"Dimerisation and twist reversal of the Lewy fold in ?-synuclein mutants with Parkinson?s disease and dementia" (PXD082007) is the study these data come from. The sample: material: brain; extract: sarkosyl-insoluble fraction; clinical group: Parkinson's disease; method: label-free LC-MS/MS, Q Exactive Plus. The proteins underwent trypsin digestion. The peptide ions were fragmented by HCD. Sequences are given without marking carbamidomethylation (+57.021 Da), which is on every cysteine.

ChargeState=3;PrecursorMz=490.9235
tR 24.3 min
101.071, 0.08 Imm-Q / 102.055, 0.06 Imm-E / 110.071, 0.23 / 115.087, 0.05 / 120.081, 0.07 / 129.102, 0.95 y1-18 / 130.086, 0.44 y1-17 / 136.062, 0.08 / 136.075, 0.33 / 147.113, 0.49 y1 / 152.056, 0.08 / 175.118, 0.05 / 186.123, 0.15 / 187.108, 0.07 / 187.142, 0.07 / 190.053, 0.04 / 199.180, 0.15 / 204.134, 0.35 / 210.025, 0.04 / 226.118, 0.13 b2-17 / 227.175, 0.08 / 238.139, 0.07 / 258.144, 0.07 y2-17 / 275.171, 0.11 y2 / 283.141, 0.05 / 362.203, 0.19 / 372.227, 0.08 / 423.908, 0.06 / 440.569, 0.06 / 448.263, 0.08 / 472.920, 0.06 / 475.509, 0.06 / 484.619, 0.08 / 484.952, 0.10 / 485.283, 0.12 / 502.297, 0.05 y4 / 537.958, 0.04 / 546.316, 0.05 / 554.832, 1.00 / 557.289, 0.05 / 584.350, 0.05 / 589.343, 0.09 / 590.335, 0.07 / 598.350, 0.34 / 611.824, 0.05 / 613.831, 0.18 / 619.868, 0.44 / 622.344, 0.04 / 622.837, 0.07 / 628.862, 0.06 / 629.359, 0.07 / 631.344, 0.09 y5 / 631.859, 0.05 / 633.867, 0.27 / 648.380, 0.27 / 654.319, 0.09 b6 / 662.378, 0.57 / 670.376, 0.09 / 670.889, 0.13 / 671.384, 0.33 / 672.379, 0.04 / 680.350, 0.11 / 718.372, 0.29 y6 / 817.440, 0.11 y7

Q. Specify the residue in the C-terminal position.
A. Lysine, symbol K.

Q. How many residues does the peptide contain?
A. The peptide is 13 residues long.

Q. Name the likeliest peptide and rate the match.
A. NKEGPQVSENLQK
Posterior probability: 99%

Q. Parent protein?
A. Nuclear receptor coactivator 7 (NCOA7, Q8NI08), residues 530 to 542.